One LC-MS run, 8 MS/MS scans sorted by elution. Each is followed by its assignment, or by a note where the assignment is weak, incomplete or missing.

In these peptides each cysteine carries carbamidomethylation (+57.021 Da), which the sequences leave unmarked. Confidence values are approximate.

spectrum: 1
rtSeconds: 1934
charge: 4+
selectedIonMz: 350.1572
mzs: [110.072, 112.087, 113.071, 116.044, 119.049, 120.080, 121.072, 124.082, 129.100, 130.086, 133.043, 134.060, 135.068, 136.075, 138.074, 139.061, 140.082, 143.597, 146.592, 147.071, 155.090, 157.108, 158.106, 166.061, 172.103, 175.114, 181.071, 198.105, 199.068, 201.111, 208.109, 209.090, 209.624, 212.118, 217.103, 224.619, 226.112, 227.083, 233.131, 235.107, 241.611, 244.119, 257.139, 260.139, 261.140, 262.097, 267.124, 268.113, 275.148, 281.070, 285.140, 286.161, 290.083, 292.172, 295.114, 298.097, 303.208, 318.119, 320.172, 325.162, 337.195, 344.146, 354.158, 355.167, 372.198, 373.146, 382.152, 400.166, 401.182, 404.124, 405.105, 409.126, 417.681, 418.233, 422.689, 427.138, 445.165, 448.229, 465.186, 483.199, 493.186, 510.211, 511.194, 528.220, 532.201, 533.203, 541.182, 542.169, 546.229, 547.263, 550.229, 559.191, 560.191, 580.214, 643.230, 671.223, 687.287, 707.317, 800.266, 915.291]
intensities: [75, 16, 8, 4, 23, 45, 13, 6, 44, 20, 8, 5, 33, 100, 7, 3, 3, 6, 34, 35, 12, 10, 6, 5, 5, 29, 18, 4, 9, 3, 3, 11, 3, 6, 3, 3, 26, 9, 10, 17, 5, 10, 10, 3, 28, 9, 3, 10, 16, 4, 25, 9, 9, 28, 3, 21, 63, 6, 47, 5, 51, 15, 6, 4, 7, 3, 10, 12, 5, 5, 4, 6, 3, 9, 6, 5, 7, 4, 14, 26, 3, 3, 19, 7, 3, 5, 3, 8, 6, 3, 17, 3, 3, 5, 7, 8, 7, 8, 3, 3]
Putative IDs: {"RYQDFHCENK as its M+1 isotope": "65%"}
Measured neutral mass: 1396.600 Da (M+1 peak)
Annotated peaks: {"110.072": "imm. H", "112.087": "imm. R-NH3", "120.080": "imm. F", "130.086": "y1-NH3", "133.043": "imm. C(cam)", "136.075": "imm. Y", "224.619": "b3²⁺", "320.172": "b2", "344.146": "y5²⁺", "404.124": "int CEN", "409.126": "int HCE-H2O", "417.681": "y6²⁺", "427.138": "int HCE", "445.165": "int FHC", "448.229": "b3", "528.220": "int QDFH", "533.203": "y4-NH3", "541.182": "int HCEN", "546.229": "b4-NH3", "550.229": "y4", "560.191": "int DFHC", "687.287": "y5"}

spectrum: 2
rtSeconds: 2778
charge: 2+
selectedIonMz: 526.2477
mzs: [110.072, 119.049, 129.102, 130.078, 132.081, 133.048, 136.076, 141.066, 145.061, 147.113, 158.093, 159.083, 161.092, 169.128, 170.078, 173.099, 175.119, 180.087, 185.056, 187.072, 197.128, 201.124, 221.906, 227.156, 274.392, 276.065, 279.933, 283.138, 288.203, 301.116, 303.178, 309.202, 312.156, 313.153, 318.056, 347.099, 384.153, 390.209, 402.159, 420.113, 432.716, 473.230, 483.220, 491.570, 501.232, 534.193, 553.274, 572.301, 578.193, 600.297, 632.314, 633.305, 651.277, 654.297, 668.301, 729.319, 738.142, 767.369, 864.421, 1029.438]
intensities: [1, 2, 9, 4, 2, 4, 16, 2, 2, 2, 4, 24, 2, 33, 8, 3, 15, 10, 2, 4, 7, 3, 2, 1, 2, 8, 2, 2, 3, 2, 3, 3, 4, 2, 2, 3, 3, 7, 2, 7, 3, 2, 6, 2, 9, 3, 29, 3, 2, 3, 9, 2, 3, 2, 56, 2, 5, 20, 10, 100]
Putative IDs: {"DAPVDYSGAR as its M+1 isotope": "99%"}
Theoretical neutral mass: 1049.4778 Da
Cleavages seen: 7 of 9
Measured neutral mass: 1050.481 Da (M+1 peak)
Annotated peaks: {"136.076": "imm. Y", "158.093": "y1-NH3", "175.119": "y1", "187.072": "b2", "303.178": "y3", "312.156": "int PVD", "390.209": "y4", "432.716": "y8²⁺", "553.274": "y5", "651.277": "y6-NH3", "668.301": "y6", "767.369": "y7", "864.421": "y8"}

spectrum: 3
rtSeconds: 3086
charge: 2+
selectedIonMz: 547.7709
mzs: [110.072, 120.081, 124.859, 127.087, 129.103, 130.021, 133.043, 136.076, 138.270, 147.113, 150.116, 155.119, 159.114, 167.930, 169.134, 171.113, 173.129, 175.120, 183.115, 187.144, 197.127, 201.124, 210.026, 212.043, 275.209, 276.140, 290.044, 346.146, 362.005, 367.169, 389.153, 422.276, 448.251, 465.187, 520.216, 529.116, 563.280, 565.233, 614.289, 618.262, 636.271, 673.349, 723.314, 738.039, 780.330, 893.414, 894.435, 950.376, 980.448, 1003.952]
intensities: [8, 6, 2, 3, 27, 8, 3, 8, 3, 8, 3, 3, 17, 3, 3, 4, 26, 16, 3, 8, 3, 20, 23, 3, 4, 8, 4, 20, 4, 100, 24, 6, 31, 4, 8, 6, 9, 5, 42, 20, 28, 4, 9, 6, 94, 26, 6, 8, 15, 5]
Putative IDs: {"LSIGCDATTR as its M+1 isotope": "99%"}
Theoretical neutral mass: 1092.5234 Da
Cleavages seen: 7 of 9
Measured neutral mass: 1093.527 Da (M+1 peak)
Annotated peaks: {"133.043": "imm. C(cam)", "173.129": "a2", "175.120": "y1", "183.115": "b2-H2O", "201.124": "b2", "448.251": "y4", "563.280": "y5", "723.314": "y6", "780.330": "y7", "893.414": "y8", "980.448": "y9"}

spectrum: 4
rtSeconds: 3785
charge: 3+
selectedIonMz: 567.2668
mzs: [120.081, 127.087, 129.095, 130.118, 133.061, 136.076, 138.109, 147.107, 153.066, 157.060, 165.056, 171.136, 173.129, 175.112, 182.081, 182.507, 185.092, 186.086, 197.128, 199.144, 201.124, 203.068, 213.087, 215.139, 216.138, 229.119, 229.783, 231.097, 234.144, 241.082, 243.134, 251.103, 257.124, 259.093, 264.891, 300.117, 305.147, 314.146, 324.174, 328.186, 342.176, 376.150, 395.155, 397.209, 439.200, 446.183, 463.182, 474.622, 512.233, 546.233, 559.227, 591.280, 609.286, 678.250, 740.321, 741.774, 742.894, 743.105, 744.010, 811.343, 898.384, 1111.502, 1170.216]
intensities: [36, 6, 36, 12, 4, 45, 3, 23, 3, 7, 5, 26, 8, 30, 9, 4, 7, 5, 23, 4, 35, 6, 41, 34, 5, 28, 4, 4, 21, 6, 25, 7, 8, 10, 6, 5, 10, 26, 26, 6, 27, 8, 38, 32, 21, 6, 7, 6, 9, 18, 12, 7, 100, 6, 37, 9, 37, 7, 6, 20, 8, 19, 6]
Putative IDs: {"EIVVEETSSDPDYSK as its M+2 isotope": "99%"}
Theoretical neutral mass: 1696.7679 Da
Cleavages seen: 7 of 14
Measured neutral mass: 1698.779 Da (M+2 peak)
Annotated peaks: {"136.076": "imm. Y", "215.139": "a2", "234.144": "y2", "243.134": "b2", "300.117": "int SDP", "305.147": "y5²⁺", "328.186": "int VVE", "376.150": "int PDY", "397.209": "y3", "463.182": "int PDYS", "512.233": "y4", "591.280": "y5-H2O", "609.286": "y5", "811.343": "y7", "898.384": "y8"}

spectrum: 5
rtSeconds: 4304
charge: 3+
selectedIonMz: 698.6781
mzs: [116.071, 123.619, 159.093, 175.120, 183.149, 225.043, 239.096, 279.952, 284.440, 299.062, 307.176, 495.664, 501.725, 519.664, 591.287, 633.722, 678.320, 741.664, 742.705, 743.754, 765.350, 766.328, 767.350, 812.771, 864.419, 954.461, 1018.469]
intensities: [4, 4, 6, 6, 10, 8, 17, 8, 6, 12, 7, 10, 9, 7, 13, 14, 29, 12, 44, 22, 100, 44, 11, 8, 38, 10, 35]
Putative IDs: {"LLM[Oxidation]YHGTADPLVSSSNSQR as its M+2 isotope": "90%"}
Theoretical neutral mass: 2091.0055 Da
Cleavages seen: 6 of 18
Measured neutral mass: 2093.012 Da (M+2 peak)
Annotated peaks: {"175.120": "y1", "591.287": "y5", "678.320": "y6", "765.350": "y7", "864.419": "y8", "1018.469": "b9"}

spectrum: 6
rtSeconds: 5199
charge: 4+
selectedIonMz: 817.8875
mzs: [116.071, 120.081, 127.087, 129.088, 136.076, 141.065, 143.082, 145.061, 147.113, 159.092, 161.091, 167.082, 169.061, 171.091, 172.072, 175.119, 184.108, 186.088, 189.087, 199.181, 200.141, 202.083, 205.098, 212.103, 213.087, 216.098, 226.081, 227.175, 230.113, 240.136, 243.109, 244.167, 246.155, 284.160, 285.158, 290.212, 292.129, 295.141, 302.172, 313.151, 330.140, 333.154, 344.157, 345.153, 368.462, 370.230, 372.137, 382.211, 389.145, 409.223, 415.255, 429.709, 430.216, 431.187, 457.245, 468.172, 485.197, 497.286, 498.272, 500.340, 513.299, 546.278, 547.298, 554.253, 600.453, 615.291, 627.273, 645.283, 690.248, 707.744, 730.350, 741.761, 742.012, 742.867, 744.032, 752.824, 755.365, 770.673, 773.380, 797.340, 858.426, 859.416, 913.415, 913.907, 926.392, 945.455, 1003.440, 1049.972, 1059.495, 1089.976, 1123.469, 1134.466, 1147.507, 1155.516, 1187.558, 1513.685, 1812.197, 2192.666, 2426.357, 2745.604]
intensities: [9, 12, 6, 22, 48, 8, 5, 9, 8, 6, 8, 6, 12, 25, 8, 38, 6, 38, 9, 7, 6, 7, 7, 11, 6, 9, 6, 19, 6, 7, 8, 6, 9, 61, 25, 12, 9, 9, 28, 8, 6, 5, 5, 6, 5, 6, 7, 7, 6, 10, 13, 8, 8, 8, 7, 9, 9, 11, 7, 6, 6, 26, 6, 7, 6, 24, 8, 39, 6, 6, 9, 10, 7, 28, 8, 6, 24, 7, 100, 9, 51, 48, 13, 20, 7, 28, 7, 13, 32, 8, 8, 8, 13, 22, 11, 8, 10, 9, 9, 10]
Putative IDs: {"STLLLSNQTPNGTN[Deamidated]PSQYYQNSPTNHYAR as its M+1 isotope": "55%", "STLLLSNQTPN[Deamidated]GTNPSQYYQNSPTNHYAR as its M+1 isotope": "20%", "STLLLSNQTPNGTNPSQ[Deamidated]YYQNSPTNHYAR as its M+1 isotope": "15%"}
Measured neutral mass: 3267.521 Da (M+1 peak)
Annotated peaks for the first candidate: {"136.076": "imm. Y", "161.091": "a2", "175.119": "y1", "189.087": "b2", "246.155": "y2", "284.160": "b3-H2O", "295.141": "int TPN-H2O", "302.172": "b3", "313.151": "int TPN", "330.140": "int SNQ", "344.157": "int NQT", "409.223": "y3", "415.255": "b4", "429.709": "y7²⁺", "431.187": "int SNQT", "485.197": "int PNGTN[Deamidated]", "546.278": "y4", "770.673": "y20³⁺", "858.426": "y7", "913.415": "y15²⁺", "945.455": "y8", "1049.972": "y18²⁺", "1059.495": "y9", "1155.516": "y20²⁺", "1187.558": "y10", "1513.685": "y12"}

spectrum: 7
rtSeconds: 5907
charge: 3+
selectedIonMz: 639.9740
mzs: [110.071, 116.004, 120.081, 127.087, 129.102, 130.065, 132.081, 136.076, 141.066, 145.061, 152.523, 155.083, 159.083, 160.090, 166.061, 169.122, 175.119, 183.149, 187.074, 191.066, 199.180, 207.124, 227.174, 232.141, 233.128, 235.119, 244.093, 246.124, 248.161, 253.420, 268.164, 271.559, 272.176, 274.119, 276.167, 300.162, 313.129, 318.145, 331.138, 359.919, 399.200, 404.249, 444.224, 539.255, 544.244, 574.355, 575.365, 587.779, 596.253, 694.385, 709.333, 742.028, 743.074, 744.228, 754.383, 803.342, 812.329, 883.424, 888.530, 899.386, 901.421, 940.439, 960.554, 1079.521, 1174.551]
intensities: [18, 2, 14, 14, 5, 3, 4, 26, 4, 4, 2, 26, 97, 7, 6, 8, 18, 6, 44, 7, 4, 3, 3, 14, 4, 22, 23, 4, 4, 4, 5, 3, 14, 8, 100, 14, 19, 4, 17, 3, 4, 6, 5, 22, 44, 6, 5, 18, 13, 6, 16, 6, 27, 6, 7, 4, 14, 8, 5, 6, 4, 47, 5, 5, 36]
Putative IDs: {"DAGSWIIPHGESIYDTR as its M+1 isotope": "99%"}
Theoretical neutral mass: 1915.9064 Da
Cleavages seen: 9 of 16
Measured neutral mass: 1916.900 Da (M+1 peak)
Annotated peaks: {"110.071": "imm. H", "136.076": "imm. Y", "145.061": "int GS", "175.119": "y1", "187.074": "b2", "199.180": "int II-CO", "207.124": "int PH-CO", "227.174": "int II", "235.119": "int PH", "244.093": "b3", "246.124": "int SW-CO", "274.119": "int SW", "276.167": "y2", "444.224": "int GSWI", "539.255": "y9²⁺", "587.779": "y10²⁺", "754.383": "y6", "883.424": "y7", "940.439": "y8", "1174.551": "y10"}

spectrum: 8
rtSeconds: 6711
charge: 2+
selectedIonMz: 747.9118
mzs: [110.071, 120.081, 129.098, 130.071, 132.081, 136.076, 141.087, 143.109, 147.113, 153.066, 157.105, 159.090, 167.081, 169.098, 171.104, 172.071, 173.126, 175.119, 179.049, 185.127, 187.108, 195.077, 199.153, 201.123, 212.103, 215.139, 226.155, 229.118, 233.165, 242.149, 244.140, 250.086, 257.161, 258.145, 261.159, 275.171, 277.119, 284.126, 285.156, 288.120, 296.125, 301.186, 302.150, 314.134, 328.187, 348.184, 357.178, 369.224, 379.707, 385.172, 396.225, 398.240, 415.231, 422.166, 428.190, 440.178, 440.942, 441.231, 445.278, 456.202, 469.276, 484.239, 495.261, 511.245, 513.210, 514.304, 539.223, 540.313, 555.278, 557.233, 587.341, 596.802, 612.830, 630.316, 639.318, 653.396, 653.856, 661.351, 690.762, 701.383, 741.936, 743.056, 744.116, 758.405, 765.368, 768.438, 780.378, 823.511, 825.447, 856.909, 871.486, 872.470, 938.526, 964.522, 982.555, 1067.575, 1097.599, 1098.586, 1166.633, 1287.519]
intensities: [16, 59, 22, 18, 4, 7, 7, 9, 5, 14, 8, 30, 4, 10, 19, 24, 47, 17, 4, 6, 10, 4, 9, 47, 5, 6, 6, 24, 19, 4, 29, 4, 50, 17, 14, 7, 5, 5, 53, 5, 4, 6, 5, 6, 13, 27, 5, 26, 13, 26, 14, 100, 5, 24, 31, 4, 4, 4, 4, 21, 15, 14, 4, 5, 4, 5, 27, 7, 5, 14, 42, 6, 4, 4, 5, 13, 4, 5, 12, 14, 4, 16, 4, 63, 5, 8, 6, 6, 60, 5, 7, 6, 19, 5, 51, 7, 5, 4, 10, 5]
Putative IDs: {"DLVVEDIEVLPPR as its M+1 isotope": "45%"}
Measured neutral mass: 1493.809 Da (M+1 peak)
Annotated peaks: {"175.119": "y1", "201.123": "a2", "229.118": "b2", "328.187": "b3", "369.224": "y3", "823.511": "y7", "938.526": "y8", "1067.575": "y9", "1166.633": "y10"}

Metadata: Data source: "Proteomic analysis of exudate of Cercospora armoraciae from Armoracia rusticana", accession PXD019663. The origin of the sample is Cercospora armoraciae. This study characterises the proteins in droplet exudate produced by the horseradish leaf spot pathogen Cercospora armoraciae grown on potato dextrose agar, to explore the exudate's possible role in virulence. A single pooled exudate sample was analysed by shotgun proteomics, with no comparison groups. The sample: material: hyphal exudate droplets; medium: potato dextrose agar; time: 20 days growth. The sample was digested using trypsin. The experiment used Orbitrap Fusion Lumos as its mass spectrometer.